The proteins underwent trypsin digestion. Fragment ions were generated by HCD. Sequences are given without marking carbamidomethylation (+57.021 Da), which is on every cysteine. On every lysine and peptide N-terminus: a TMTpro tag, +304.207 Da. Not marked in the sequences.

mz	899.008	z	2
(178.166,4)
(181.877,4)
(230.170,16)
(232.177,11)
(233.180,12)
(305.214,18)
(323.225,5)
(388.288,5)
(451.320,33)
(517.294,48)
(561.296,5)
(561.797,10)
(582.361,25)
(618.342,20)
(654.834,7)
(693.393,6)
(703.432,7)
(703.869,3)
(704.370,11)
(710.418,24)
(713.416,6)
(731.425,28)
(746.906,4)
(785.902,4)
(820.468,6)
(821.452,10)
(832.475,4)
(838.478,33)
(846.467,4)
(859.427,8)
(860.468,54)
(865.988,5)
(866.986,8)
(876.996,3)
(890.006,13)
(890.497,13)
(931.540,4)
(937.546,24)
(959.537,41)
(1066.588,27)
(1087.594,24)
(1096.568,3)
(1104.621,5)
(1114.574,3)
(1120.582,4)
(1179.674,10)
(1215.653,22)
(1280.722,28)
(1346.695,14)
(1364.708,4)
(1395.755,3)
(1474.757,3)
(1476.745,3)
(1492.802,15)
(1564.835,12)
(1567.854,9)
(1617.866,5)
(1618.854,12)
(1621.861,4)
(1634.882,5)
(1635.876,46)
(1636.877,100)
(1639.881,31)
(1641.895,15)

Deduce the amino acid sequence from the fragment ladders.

The uncharged mass of the precursor at m/z 899.008 (2+) is 1796.001 Da.

Reading from the C-terminal end, the y series starts at water plus a proton (19.018):
y1 451.320: +432.302 = K(+304.21)
y2 582.361: +131.041 = M
y3 710.418: +128.057 = Q
y4 838.478: +128.060 = Q
y5 937.546: +99.068 = V
y6 1066.588: +129.042 = E
y7 1179.674: +113.086 = L/I
y8 1280.722: +101.048 = T
y9 1395.755: +115.033 = D
The last y ion falls 401.25 short of MH+, which corresponds to P with the terminal +304.21

From the N-terminus, the b series, with one proton (1.007) as its origin:
b2 517.294: +516.287 = a gap that may be D + P, after taking off the terminal +304.21 (this step gives no order)
b3 618.342: +101.048 = T
b4 731.425: +113.083 = L/I
b5 860.468: +129.043 = E
b6 959.537: +99.069 = V
b7 1087.594: +128.057 = Q
b8 1215.653: +128.059 = Q
b9 1346.695: +131.042 = M
Taking water and the last b ion from MH+ leaves 432.30 = K(+304.21)

So the match is PDTIEVQQMK, and its mass works out to 1796.000 Da. The masses do not tell L from I, so that choice is not read from the ladders.

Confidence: 0.99
Annotated peaks:
305.214 → intact tag
451.320 → y1
517.294 → b2
582.361 → y2
618.342 → b3
693.393 → y3-NH3
703.432 → a4
710.418 → y3
713.416 → b4-H2O
731.425 → b4
820.468 → y4-H2O
821.452 → y4-NH3
832.475 → a5
838.478 → y4
860.468 → b5
890.006 → prec-H2O^2+
890.497 → prec-NH3^2+
931.540 → a6
937.546 → y5
959.537 → b6
1066.588 → y6
1087.594 → b7
1179.674 → y7
1215.653 → b8
1280.722 → y8
1346.695 → b9
1395.755 → y9